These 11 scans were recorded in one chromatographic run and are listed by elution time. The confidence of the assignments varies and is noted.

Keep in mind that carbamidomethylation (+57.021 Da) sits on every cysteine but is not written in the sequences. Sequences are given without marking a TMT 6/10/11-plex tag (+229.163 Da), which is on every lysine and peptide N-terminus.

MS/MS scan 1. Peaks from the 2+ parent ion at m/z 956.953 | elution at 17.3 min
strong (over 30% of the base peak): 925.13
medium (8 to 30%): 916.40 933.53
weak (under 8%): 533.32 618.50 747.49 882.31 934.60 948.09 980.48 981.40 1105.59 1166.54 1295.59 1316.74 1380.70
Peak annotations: y_3 = 618.50; y_4 = 747.49; y_6 = 933.53; y_8 = 1105.59; y_10 = 1380.70; b_3 = 533.32; b_7 = 980.48; b_9 = 1166.54; b_10 = 1295.59; y_6-NH3 = 916.40; y_6 M+1 = 934.60; b_7 M+1 = 981.40
Putative peptide: TSDM(+15.99)QGDGEEQNK - high
Molecular formula: C70[13C]8H127N19[15N]2O32S | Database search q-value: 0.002 | Observed mass: 1911.891 Da | Specificity: one end was not made by the enzyme

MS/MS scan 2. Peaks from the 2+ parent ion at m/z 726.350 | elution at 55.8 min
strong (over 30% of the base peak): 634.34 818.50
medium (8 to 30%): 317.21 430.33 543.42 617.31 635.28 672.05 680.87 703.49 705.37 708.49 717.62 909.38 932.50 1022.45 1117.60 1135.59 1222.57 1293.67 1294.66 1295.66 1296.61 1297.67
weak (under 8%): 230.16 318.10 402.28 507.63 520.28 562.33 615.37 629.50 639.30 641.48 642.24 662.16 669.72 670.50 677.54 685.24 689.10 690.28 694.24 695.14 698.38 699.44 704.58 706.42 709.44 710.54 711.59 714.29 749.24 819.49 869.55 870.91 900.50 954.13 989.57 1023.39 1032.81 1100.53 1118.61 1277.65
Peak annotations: y_4 = 520.28; y_5 = 634.34; y_7 = 909.38; y_8 = 1022.45; y_9 = 1135.59; b_1 = 317.21; b_2 = 430.33; b_3 = 543.42; b_4 = 703.49; b_5 = 818.50; b_6 = 932.50; b_7 = 989.57; b_8 = 1117.60; b_9 = 1277.65; y_5-NH3 = 617.31; b_8-NH3 = 1100.53; a_2 = 402.28; precursor-H2O++ = 717.62; y_5 M+1 = 635.28; b_4 M+1 = 704.58; b_5 M+1 = 819.49; y_8 M+1 = 1023.39
Putative peptide: SLLCDNGQCR - very high
Molecular formula: C54[13C]4H99N18[15N]O20S2 | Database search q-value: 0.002 | Observed mass: 1450.685 Da | Specificity: one end was not made by the enzyme

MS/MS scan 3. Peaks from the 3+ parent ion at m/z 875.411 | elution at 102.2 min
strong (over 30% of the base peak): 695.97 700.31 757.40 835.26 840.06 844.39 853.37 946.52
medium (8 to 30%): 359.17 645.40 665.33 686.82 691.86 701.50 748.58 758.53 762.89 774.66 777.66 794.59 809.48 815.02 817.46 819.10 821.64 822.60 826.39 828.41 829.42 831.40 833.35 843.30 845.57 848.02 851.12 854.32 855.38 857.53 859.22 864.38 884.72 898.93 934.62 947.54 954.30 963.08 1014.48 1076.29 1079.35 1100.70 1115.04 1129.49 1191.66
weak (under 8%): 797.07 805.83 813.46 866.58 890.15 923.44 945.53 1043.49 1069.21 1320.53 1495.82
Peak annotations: y_3 = 359.17; y_6 = 700.31; y_7 = 757.40; y_8 = 828.41; y_10 = 1014.48; y_11 = 1129.49; y_15++ = 762.89; y_17++ = 840.06; b_5 = 645.40; b_7 = 817.46; b_8 = 946.52; b_9 = 1043.49; b_10 = 1100.70; b_13++ = 691.86; b_14 = 1495.82; b_14++ = 748.58; b_15++ = 805.83; b_17++ = 898.93; b_18++ = 934.62; b_19++ = 963.08; b_21++ = 1076.29; b_15-H2O++ = 797.07; b_17-H2O++ = 890.15; y_6 M+1 = 701.50; y_7 M+1 = 758.53; y_8 M+1 = 829.42; b_8 M+1 = 947.54
Putative peptide: SGIGTGDEPGPQGLN(+0.98)GEAGPEDPSR - very high
Molecular formula: C105[13C]4H171N30[15N]O44 | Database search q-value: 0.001 | Observed mass: 2623.211 Da

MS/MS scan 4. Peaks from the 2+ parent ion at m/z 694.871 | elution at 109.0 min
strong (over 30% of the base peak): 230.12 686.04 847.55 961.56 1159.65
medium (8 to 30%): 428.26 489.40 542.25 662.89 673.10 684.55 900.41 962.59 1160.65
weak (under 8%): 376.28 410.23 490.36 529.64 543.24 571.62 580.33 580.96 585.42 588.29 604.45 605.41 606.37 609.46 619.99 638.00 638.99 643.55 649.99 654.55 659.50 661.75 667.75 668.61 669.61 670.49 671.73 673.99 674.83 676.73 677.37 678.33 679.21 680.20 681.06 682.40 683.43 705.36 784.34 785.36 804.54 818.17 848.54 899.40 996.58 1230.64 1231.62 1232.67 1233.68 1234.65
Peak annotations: y_2 = 230.12; y_4 = 428.26; y_5 = 542.25; y_6 = 705.36; y_7 = 804.54; b_3 = 585.42; b_4 = 684.55; b_5 = 847.55; b_6 = 961.56; b_8 = 1159.65; y_4-H2O = 410.23; precursor-H2O++ = 686.04; y_5 M+1 = 543.24; b_5 M+1 = 848.54; b_6 M+1 = 962.59; b_8 M+1 = 1160.65
Putative peptide: NIQVYNPTPN - very high
Molecular formula: C59[13C]4H98N15[15N]O19 | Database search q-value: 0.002 | Observed mass: 1387.727 Da | Specificity: one end was not made by the enzyme

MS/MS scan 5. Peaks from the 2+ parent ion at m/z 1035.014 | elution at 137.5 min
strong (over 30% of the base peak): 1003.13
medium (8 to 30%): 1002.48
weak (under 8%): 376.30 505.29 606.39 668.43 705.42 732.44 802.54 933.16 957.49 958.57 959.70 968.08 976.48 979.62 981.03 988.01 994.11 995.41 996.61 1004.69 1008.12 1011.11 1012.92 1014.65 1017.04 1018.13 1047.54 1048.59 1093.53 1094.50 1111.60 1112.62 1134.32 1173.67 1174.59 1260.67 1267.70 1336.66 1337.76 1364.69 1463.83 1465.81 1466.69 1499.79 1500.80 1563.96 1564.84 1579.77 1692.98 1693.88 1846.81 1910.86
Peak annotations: y_1 = 376.30; y_2 = 505.29; y_6 = 957.49; y_9 = 1336.66; b_6 = 996.61; b_7 = 1111.60; b_7-H2O = 1093.53; b_9-H2O = 1267.70; y_6 M+1 = 958.57; b_7-H2O M+1 = 1094.50
Putative peptide: M(+15.99)LLEYTDSSYDEK picked at isotope +1 - high
Molecular formula: C85[13C]8H144N16[15N]2O32S | Observed mass: 2068.013 Da (M+1 peak)

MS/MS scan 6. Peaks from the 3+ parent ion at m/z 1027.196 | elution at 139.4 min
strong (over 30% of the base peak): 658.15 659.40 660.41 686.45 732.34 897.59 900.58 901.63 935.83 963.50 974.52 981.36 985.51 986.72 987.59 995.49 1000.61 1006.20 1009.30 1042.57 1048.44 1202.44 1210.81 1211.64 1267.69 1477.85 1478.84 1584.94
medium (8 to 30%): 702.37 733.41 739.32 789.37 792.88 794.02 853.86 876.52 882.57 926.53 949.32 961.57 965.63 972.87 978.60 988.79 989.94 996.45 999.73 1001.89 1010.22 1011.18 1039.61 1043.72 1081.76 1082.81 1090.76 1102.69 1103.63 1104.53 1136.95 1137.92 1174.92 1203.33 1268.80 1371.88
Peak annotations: y_4 = 659.40; y_7 = 900.58; y_12++ = 686.45; y_18++ = 935.83; y_21++ = 1048.44; y_24++ = 1174.92; b_6 = 732.34; b_7 = 789.37; b_9 = 985.51; b_10 = 1042.57; b_23++ = 1090.76; y_7-H2O = 882.57; y_18-H2O++ = 926.53; b_23-H2O++ = 1081.76; y_4 M+1 = 660.41; b_6 M+1 = 733.41; b_10 M+1 = 1043.72
Putative peptide: GSDGSVGPVGPAGP(+15.99)IGSAGPP(+15.99)GFP(+15.99)GAP(+15.99)GP(+15.99)K - very low / GSDGSVGPVGP(+15.99)AGPIGSAGPP(+15.99)GFP(+15.99)GAP(+15.99)GP(+15.99)K - very low
Observed mass: 3078.566 Da

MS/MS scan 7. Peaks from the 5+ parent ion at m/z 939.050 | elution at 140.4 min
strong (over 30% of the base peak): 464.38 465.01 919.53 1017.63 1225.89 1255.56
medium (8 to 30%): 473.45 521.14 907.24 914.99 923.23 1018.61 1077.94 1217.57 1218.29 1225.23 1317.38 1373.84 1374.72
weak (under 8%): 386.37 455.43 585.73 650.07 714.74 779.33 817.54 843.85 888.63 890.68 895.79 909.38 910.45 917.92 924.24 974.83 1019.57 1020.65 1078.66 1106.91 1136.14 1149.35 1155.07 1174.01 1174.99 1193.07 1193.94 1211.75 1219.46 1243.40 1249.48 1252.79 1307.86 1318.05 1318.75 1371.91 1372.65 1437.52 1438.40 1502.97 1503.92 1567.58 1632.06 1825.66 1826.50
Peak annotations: y_2 = 473.45; y_4++ = 464.38; y_5++ = 521.14; y_6++ = 585.73; y_7++ = 650.07; y_8++ = 714.74; y_12++ = 974.83; y_24+++ = 1077.94; y_26+++ = 1136.14; b_5 = 817.54; b_6 = 888.63; b_7 = 1017.63; b_12 = 1372.65; b_17++ = 923.23; b_23++ = 1243.40; b_24++ = 1307.86; y_2-H2O = 455.43; b_7 M+1 = 1018.61
Putative peptide: EEISEAEPGGGSSGDGRPPEESTQ(+0.98)EMMEEEEEIPKPK picked at isotope +1 - low / EEISEAEPGGGSSGDGRPPEESTQEMMEEEEEIPKPK picked at isotope +2 - very low
Observed mass: 4690.214 Da (M+1 peak)

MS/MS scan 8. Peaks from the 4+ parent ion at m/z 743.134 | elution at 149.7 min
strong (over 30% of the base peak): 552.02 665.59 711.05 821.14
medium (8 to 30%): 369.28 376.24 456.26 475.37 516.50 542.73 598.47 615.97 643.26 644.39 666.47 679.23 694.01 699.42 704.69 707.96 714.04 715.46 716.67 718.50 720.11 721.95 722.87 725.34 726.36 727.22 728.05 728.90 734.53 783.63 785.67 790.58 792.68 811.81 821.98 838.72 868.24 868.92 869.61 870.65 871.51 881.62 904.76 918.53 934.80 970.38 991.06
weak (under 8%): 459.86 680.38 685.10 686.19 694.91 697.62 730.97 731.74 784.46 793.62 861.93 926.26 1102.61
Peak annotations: y_3 = 369.28; y_4 = 456.26; y_6 = 697.62; y_15++ = 792.68; y_16++ = 821.14; y_17++ = 870.65; y_19++ = 970.38; b_7 = 918.53; b_7++ = 459.86; b_9 = 1102.61; b_9++ = 552.02; b_11++ = 665.59; b_5-H2O = 643.26; y_18++ or b_17-H2O++ = 934.80
Putative peptide: VASSSQELAQVGPAAM(+15.99)LN(+0.98)GQSLQSPPR - low / VASSSQELAQVGPAAM(+15.99)LNGQ(+0.98)SLQSPPR - very low / VASSSQELAQVGP(+15.99)AAMLNGQ(+0.98)SLQSPPR - very low
Observed mass: 2968.507 Da

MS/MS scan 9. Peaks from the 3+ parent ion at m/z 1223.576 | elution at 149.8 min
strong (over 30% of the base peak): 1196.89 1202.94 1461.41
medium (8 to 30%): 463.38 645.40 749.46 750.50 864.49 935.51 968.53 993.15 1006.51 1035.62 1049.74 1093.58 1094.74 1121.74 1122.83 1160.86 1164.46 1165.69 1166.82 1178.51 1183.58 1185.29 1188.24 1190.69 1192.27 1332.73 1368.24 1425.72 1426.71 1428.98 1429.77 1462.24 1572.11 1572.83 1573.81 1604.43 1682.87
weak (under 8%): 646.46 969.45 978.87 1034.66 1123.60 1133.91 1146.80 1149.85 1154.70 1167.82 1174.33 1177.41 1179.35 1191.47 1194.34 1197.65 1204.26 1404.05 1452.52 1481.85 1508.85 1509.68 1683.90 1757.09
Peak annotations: y_2 = 463.38; y_5 = 749.46; y_6 = 864.49; y_7 = 935.51; y_8 = 1006.51; y_9 = 1093.58; y_13 = 1425.72; y_14 = 1572.83; b_4 = 645.40; b_7 = 1034.66; b_8 = 1121.74; b_11 = 1481.85; b_13 = 1682.87; b_18++ = 1122.83; y_5 M+1 = 750.50; y_13 M+1 = 1426.71; y_14 M+1 = 1573.81; b_13 M+1 = 1683.90
Putative peptide: RGSDELFSTCVSNGPFIM(+15.99)SSSASAAN(+0.98)GNDSK - moderate / RGSDELFSTCVSNGP(+15.99)FIMSSSASAAN(+0.98)GNDSK - very low / RGSDELFSTCVSNGPFIM(+15.99)SSSASAANGN(+0.98)DSK - very low
Observed mass: 3667.706 Da

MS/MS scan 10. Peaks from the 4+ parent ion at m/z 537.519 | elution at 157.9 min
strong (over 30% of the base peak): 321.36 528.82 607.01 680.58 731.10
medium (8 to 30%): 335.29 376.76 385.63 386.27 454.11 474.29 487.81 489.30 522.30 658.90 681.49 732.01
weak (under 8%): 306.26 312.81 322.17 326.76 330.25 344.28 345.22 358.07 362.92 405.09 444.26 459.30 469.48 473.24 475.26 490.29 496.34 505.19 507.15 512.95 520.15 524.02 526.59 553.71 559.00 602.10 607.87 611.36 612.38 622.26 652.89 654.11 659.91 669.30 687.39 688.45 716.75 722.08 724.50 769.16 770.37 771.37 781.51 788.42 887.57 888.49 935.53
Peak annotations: y_4 = 474.29; y_5 = 611.36; y_6 = 724.50; y_7 = 887.57; y_10++ = 607.01; y_11++ = 680.58; y_11+++ = 454.11; y_12++ = 731.10; y_12+++ = 487.81; b_2 = 473.24; b_4 = 687.39; b_5 = 788.42; b_6 = 935.53; y_4 M+1 = 475.26; b_4 M+1 = 688.45; y_7 M+1 = 888.49
Putative peptide: ENP(+15.99)TTFMGHYLHEVAR - moderate
Observed mass: 2146.047 Da

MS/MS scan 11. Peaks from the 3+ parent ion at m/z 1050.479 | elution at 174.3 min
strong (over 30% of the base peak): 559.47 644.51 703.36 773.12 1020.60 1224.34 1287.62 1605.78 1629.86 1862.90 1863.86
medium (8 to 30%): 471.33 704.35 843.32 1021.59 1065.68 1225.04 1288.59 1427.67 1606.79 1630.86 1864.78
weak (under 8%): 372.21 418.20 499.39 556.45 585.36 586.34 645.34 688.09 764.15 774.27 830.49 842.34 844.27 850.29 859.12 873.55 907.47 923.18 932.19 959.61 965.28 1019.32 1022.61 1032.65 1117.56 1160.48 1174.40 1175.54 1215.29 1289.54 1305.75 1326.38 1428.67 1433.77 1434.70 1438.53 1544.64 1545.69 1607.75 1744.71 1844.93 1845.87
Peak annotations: y_4 = 418.20; y_7 = 703.36; y_9 = 907.47; y_11 = 1117.56; y_11++ = 559.47; y_12 = 1174.40; y_13 = 1287.62; y_13++ = 644.51; y_16 = 1544.64; y_16++ = 773.12; y_17++ = 830.49; y_18++ = 859.12; y_27++ = 1326.38; b_3 = 499.39; b_4 = 556.45; b_7 = 873.55; b_11 = 1305.75; b_12 = 1433.77; b_14 = 1605.78; b_17 = 1862.90; b_17++ = 932.19; a_3 = 471.33; b_8 or y_10 = 1020.60; b_20++ or y_22++ = 1065.68; b_23++ or y_25++ = 1224.34; y_7 M+1 = 704.35; y_12 M+1 = 1175.54; y_13 M+1 = 1288.59; b_12 M+1 = 1434.70; y_16 M+1 = 1545.69; b_14 M+1 = 1606.79; b_17 M+1 = 1863.86
Putative peptide: GVIGFP(+15.99)GFP(+15.99)GDQGDP(+15.99)GSP(+15.99)GPP(+15.99)GFP(+15.99)GDDGAR - low / GVIGFP(+15.99)GFP(+15.99)GDQGDP(+15.99)GSP(+15.99)GP(+15.99)PGFP(+15.99)GDDGAR - very low
Observed mass: 3148.415 Da

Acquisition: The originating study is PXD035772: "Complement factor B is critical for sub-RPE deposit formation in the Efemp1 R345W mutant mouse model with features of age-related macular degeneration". Derived from Mus musculus. The digesting enzyme was trypsin. Fragmentation was carried out by CID, with Orbitrap Fusion Lumos as the instrument. Fragment masses are of low resolution, good to about 0.5 m/z.